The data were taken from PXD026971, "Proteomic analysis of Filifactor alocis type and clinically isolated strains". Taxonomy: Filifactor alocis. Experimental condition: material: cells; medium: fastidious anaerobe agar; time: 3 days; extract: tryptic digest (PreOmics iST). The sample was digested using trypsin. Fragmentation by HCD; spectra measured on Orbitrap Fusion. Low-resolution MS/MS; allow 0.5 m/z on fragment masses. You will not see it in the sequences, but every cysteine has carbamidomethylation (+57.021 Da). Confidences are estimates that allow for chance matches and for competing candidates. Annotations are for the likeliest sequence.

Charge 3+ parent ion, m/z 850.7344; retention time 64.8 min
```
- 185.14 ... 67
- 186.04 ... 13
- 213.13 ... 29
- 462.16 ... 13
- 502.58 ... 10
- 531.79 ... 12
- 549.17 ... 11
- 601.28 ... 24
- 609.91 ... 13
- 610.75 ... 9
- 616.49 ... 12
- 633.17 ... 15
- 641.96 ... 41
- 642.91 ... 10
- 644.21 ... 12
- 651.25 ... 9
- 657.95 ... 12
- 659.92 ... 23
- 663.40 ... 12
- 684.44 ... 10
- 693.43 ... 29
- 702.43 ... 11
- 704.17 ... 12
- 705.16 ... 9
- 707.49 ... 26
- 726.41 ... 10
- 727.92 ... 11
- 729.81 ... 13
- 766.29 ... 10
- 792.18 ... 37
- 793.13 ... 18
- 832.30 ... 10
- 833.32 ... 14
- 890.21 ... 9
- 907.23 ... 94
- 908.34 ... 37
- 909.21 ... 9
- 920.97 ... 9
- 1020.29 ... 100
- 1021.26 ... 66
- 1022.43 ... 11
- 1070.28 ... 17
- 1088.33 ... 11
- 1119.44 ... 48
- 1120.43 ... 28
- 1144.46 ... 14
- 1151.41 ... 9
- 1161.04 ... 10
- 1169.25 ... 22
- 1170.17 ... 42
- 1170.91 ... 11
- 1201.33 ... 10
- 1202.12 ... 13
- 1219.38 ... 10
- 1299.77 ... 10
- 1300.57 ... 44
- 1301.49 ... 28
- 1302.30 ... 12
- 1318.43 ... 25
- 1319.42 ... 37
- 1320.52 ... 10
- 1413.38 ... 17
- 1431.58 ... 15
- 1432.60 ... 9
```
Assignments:
462.16 y4
549.17 y5 +S
792.18 y7 +EN
907.23 y8 +D
1020.29 y9 +L
1119.44 y10 +V
1319.42 y12 +SI
704.17 y13(2+) +S
1169.25 y22(2+)
213.13 b2 +VL
1144.46 b11
1318.43 b13 +SS
659.92 b13(2+)
1431.58 b14 +I
766.29 b15(2+) +V
890.21 y8-NH3
920.97 y17-H2O(2+)
1088.33 y20-H2O(2+)
185.14 a2
793.13 y7 13C
908.34 y8 13C
1021.26 y9 13C
1120.43 y10 13C
1320.52 y12 13C
1432.60 b14 13C
Peptide matches:
1) VLGSSFTHEADSSIVLDENSGEEK - 99%
Mods: none
Formula: C107H168N28O44
Error: +1.7 ppm
Explained intensity: 56%
Bonds covered: 10 of 23
Protein: Global transcriptional regulator CodY (codY, D6GRC3)
Protein positions: 50-73
Measured neutral mass: 2549.181 Da